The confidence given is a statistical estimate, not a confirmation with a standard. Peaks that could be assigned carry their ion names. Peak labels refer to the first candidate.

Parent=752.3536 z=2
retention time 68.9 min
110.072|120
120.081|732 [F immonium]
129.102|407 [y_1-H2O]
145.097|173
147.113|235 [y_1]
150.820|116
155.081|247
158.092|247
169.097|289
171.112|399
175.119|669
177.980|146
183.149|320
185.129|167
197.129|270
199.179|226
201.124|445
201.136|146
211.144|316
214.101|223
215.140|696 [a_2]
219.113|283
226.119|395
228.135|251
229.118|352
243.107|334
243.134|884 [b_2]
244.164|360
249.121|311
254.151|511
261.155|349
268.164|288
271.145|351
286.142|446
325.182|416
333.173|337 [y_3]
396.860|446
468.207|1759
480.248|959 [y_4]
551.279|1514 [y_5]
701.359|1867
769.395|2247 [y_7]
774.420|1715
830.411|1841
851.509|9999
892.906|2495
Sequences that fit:
1) LEFETDAFAFADK: 0.99
Modified residues: none
Elemental formula: C70H98N14O23
Error: -0.2 ppm
Matched intensity: 21%
Bond coverage: 6 of 12
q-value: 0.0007
Taxon: Chlamydomonas reinhardtii
Residues the ladder does not order: L1-E2, F3-D6, A7-F8, A11-D12

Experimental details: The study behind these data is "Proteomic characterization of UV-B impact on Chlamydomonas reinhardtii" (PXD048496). Biological source: Chlamydomonas reinhardtii. Experimental condition: material: cells, membrane-enriched pellet; treatment: control (UV-B blocked); time: 16 h; medium: High Salt Medium. Proteins were proteolysed with trypsin. Tandem mass spectra were obtained on Q Exactive HF.